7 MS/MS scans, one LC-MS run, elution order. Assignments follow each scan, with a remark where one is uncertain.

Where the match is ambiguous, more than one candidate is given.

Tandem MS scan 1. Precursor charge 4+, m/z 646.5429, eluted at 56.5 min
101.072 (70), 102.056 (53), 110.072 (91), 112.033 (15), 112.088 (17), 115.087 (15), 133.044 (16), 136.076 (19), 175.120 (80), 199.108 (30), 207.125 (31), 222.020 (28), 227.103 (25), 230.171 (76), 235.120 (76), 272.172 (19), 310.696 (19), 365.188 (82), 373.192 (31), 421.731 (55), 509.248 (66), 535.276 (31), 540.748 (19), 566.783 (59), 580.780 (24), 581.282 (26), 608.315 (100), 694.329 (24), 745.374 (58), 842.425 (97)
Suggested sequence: [TMT6plex]-C[Carbamidomethyl]RNS[Phospho]IASC[Carbamidomethyl]PEEQPHVGNYR (confidence 90%)
Labelled peaks:
101.072 70 Q immonium
102.056 53 E immonium
110.072 91 H immonium
112.033 15 ?
112.088 17 R-NH3 immonium
115.087 15 ?
133.044 16 C(cam) immonium
136.076 19 Y immonium
175.120 80 y1
199.108 30 int(PE-CO)
207.125 31 int(PH-CO)
222.020 28 ?
227.103 25 int(PE)
230.171 76 whole tag
235.120 76 int(PH)
272.172 19 ?
310.696 19 ?
365.188 82 b4-H3PO4²⁺
373.192 31 y6²⁺
421.731 55 b5-H3PO4²⁺
509.248 66 y4
535.276 31 ?
540.748 19 b7-H2O²⁺
566.783 59 ?
580.780 24 b8-H3PO4²⁺
581.282 26 b8-H3PO4²⁺ iso1
608.315 100 y5
694.329 24 ?
745.374 58 y6
842.425 97 y7

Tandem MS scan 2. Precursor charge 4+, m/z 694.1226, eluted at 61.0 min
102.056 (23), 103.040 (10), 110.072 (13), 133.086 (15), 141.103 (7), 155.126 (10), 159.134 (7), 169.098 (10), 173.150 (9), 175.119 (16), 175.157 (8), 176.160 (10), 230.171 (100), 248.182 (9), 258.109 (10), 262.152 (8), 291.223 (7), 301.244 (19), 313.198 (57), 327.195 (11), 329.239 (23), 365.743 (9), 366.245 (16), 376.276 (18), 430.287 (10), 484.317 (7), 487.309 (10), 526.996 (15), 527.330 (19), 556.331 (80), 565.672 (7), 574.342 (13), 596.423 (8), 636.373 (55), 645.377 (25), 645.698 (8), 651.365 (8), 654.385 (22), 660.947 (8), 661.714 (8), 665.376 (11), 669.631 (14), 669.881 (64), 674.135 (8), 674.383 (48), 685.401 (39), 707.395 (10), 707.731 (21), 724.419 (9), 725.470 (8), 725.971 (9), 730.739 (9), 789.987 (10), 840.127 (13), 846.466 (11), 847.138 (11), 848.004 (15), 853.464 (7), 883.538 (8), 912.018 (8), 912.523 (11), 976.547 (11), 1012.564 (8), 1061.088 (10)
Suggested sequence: [TMT6plex]-VTGS[Phospho]PAEEDEEETK[TMT6plex]K[TMT6plex]K[TMT6plex] (confidence 99%)
Labelled peaks:
102.056 23 E immonium
103.040 10 ?
110.072 13 ?
133.086 15 ?
141.103 7 ?
155.126 10 ?
159.134 7 ?
169.098 10 ?
173.150 9 ?
175.119 16 ?
175.157 8 ?
176.160 10 ?
230.171 100 whole tag
248.182 9 ?
258.109 10 ?
262.152 8 ?
291.223 7 ?
301.244 19 a1
313.198 57 ?
327.195 11 ?
329.239 23 b1
365.743 9 ?
366.245 16 ?
376.276 18 y1
430.287 10 b2
484.317 7 ?
487.309 10 b3
526.996 15 y7³⁺
527.330 19 y7³⁺ iso1
556.331 80 b4-H3PO4
565.672 7 ?
574.342 13 ?
596.423 8 y4²⁺
636.373 55 ?
645.377 25 ?
645.698 8 ?
651.365 8 y10³⁺
654.385 22 ?
660.947 8 y5²⁺
661.714 8 ?
665.376 11 ?
669.631 14 precursor-H3PO4⁴⁺
669.881 64 ?
674.135 8 ?
674.383 48 ?
685.401 39 ?
707.395 10 y12³⁺
707.731 21 y12³⁺ iso1
724.419 9 b6-H3PO4
725.470 8 y6²⁺
725.971 9 y6²⁺ iso1
730.739 9 ?
789.987 10 y7²⁺
840.127 13 ?
846.466 11 ?
847.138 11 ?
848.004 15 ?
853.464 7 b7-H3PO4
883.538 8 ?
912.018 8 y9²⁺
912.523 11 y9²⁺ iso1
976.547 11 y10²⁺
1012.564 8 ?
1061.088 10 ?

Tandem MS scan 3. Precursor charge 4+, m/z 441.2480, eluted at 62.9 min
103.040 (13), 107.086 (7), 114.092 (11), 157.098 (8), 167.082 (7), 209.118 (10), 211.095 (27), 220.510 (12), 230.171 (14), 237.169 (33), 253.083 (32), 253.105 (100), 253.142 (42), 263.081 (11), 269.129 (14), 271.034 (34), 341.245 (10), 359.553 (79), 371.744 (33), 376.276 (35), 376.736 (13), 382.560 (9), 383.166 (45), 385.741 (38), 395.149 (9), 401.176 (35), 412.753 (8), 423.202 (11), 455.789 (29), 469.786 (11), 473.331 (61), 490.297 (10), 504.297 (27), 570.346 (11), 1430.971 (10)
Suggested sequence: [TMT6plex]-RLPSSPAS[Phospho]PSPK[TMT6plex] (confidence 65%); or [TMT6plex]-RLPSS[Phospho]PASPSPK[TMT6plex] (confidence 10%); or [TMT6plex]-RLPSSPASPS[Phospho]PK[TMT6plex] (confidence 10%)
Same sequence; the site is what is uncertain.
Labelled peaks (best match):
103.040 13 ?
107.086 7 ?
114.092 11 ?
157.098 8 ?
167.082 7 ?
209.118 10 ?
211.095 27 ?
220.510 12 ?
230.171 14 whole tag
237.169 33 y2²⁺
253.083 32 ?
253.105 100 ?
253.142 42 ?
263.081 11 ?
269.129 14 ?
271.034 34 ?
341.245 10 ?
359.553 79 ?
371.744 33 ?
376.276 35 y1
376.736 13 b5-H2O²⁺
382.560 9 ?
383.166 45 ?
385.741 38 b5²⁺
395.149 9 ?
401.176 35 ?
412.753 8 ?
423.202 11 ?
455.789 29 ?
469.786 11 b7²⁺
473.331 61 y2
490.297 10 ?
504.297 27 b8-H3PO4²⁺
570.346 11 ?
1430.971 10 ?

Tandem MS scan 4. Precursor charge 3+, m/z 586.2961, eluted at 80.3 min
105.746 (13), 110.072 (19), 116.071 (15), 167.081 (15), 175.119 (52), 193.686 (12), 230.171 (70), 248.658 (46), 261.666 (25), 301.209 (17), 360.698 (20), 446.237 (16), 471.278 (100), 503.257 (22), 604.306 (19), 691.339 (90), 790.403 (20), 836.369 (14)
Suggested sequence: [TMT6plex]-ATS[Phospho]PSTLVSTGPSSR (confidence 80%); or [TMT6plex]-AT[Phospho]SPSTLVSTGPSSR (confidence 10%)
Same sequence; the site is what is uncertain.
Labelled peaks (best match):
105.746 13 ?
110.072 19 ?
116.071 15 ?
167.081 15 ?
175.119 52 y1
193.686 12 ?
230.171 70 whole tag
248.658 46 ?
261.666 25 ?
301.209 17 b1
360.698 20 ?
446.237 16 y4
471.278 100 b3-H3PO4
503.257 22 y5
604.306 19 y6
691.339 90 y7
790.403 20 y8
836.369 14 b6-H2O

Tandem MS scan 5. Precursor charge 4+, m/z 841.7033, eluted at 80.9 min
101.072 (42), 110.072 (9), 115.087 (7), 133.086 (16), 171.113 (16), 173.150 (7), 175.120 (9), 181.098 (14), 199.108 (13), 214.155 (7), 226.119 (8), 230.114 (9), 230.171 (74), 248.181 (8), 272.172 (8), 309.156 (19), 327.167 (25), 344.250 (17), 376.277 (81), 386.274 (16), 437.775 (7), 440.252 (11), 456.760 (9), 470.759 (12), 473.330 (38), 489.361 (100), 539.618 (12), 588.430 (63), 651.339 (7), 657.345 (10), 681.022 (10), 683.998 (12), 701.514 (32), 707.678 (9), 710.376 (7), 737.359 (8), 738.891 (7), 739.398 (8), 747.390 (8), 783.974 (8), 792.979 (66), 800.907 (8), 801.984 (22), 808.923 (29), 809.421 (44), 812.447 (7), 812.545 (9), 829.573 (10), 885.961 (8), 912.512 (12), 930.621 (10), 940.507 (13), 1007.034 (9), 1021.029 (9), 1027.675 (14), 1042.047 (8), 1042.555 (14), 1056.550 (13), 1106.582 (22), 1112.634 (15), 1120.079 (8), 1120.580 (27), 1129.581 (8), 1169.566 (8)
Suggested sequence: [TMT6plex]-RPEAEGAPGPERAS[Phospho]PGPTAAQPTQLVLK[TMT6plex] (confidence 90%)
Labelled peaks:
101.072 42 Q immonium
110.072 9 ?
115.087 7 ?
133.086 16 ?
171.113 16 ?
173.150 7 ?
175.120 9 ?
181.098 14 ?
199.108 13 ?
214.155 7 ?
226.119 8 int(GAP)
230.114 9 ?
230.171 74 whole tag
248.181 8 ?
272.172 8 ?
309.156 19 int(QPT-H2O)
327.167 25 int(QPT)
344.250 17 ?
376.277 81 y1
386.274 16 b1
437.775 7 ?
440.252 11 int(PTQL)
456.760 9 ?
470.759 12 b7²⁺
473.330 38 ?
489.361 100 y2
539.618 12 ?
588.430 63 y3
651.339 7 ?
657.345 10 ?
681.022 10 ?
683.998 12 ?
701.514 32 y4
707.678 9 ?
710.376 7 ?
737.359 8 ?
738.891 7 b12²⁺
739.398 8 b12²⁺ iso1
747.390 8 ?
783.974 8 ?
792.979 66 ?
800.907 8 ?
801.984 22 ?
808.923 29 b14-H3PO4²⁺
809.421 44 b14-H3PO4²⁺ iso1
812.447 7 b5
812.545 9 y5-NH3
829.573 10 y5
885.961 8 b16-H3PO4²⁺
912.512 12 a7
930.621 10 y6
940.507 13 b7
1007.034 9 ?
1021.029 9 ?
1027.675 14 y7
1042.047 8 ?
1042.555 14 ?
1056.550 13 ?
1106.582 22 ?
1112.634 15 ?
1120.079 8 b21-H3PO4²⁺
1120.580 27 ?
1129.581 8 ?
1169.566 8 ?

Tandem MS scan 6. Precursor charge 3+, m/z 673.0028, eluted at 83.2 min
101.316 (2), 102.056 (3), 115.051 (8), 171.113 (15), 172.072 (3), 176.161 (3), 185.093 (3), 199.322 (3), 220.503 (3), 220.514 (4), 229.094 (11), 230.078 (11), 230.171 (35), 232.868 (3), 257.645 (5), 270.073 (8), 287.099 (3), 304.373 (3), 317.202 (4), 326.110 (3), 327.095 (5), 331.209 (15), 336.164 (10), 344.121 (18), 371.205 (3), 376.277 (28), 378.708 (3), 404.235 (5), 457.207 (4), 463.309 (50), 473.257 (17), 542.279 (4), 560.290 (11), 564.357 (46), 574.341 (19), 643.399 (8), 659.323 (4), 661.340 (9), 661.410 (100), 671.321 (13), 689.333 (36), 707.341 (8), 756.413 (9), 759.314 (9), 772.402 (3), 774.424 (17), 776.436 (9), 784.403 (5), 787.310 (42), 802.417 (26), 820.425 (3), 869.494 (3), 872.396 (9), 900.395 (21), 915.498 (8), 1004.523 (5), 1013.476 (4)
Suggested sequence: [TMT6plex]-SSS[Phospho]SEILGGNDPTSK[TMT6plex] (confidence 65%); or [TMT6plex]-SSSS[Phospho]EILGGNDPTSK[TMT6plex] (confidence 35%)
Same sequence; the site is what is uncertain.
Labelled peaks (best match):
101.316 2 ?
102.056 3 E immonium
115.051 8 int(GG)
171.113 15 int(LG)
172.072 3 int(GN)
176.161 3 ?
185.093 3 ?
199.322 3 ?
220.503 3 ?
220.514 4 ?
229.094 11 int(GGN)
230.078 11 int(ND)
230.171 35 whole tag
232.868 3 ?
257.645 5 ?
270.073 8 ?
287.099 3 int(GND)
304.373 3 ?
317.202 4 b1
326.110 3 ?
327.095 5 ?
331.209 15 y4²⁺
336.164 10 ?
344.121 18 int(GGND)
371.205 3 ?
376.277 28 y1
378.708 3 ?
404.235 5 b2
457.207 4 ?
463.309 50 y2
473.257 17 b3-H3PO4
542.279 4 ?
560.290 11 b4-H3PO4
564.357 46 y3
574.341 19 ?
643.399 8 y4-H2O
659.323 4 ?
661.340 9 ?
661.410 100 y4
671.321 13 ?
689.333 36 b5-H3PO4
707.341 8 ?
756.413 9 ?
759.314 9 a5
772.402 3 ?
774.424 17 ?
776.436 9 y5
784.403 5 ?
787.310 42 b5
802.417 26 b6-H3PO4
820.425 3 ?
869.494 3 ?
872.396 9 a6
900.395 21 b6
915.498 8 b7-H3PO4
1004.523 5 y8
1013.476 4 b7

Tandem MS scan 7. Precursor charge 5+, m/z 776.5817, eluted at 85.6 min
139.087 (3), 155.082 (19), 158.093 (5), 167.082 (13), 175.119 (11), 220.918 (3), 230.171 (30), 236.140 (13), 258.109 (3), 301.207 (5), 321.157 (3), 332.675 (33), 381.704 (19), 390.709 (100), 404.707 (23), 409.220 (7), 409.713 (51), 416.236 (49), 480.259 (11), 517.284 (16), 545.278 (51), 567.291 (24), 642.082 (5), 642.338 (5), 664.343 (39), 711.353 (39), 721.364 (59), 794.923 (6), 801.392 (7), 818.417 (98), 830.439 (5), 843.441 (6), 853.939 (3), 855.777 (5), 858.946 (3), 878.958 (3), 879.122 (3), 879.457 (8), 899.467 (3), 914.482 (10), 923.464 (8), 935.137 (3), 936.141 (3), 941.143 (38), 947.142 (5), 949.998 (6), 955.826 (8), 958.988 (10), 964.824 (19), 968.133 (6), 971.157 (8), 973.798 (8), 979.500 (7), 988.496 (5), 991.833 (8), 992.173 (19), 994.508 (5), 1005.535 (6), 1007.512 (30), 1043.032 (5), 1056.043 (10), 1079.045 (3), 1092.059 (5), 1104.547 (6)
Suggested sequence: [TMT6plex]-ADEPS[Phospho]PPAEEK[TMT6plex]DEGGGK[TMT6plex]EAAADAAPGPSASFR (confidence 90%)
Labelled peaks:
139.087 3 ?
155.082 19 int(PG)
158.093 5 y1-NH3
167.082 13 ?
175.119 11 y1
220.918 3 ?
230.171 30 whole tag
236.140 13 ?
258.109 3 int(AAD)
301.207 5 b1
321.157 3 ?
332.675 33 y6²⁺
381.704 19 ?
390.709 100 ?
404.707 23 ?
409.220 7 y3
409.713 51 y8²⁺
416.236 49 b2
480.259 11 y4
517.284 16 a3
545.278 51 b3
567.291 24 y5
642.082 5 ?
642.338 5 ?
664.343 39 y6
711.353 39 b5-H3PO4
721.364 59 y7
794.923 6 ?
801.392 7 y8-NH3
818.417 98 y8
830.439 5 ?
843.441 6 ?
853.939 3 b12-H3PO4²⁺
855.777 5 ?
858.946 3 ?
878.958 3 y16-H2O²⁺
879.122 3 ?
879.457 8 y16-NH3²⁺
899.467 3 int(PAEEK[TMT6plex]D)
914.482 10 ?
923.464 8 ?
935.137 3 ?
936.141 3 ?
941.143 38 ?
947.142 5 ?
949.998 6 ?
955.826 8 ?
958.988 10 ?
964.824 19 ?
968.133 6 ?
971.157 8 ?
973.798 8 b22³⁺
979.500 7 ?
988.496 5 ?
991.833 8 y26³⁺
992.173 19 y26³⁺ iso1
994.508 5 ?
1005.535 6 ?
1007.512 30 ?
1043.032 5 ?
1056.043 10 ?
1079.045 3 ?
1092.059 5 ?
1104.547 6 ?

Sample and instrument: The sample was taken from Mus musculus. The sample: method: TMT labelled, phosphopeptide enrichment, LC-MS/MS. Protein digestion was performed with trypsin. Frag. method: HCD.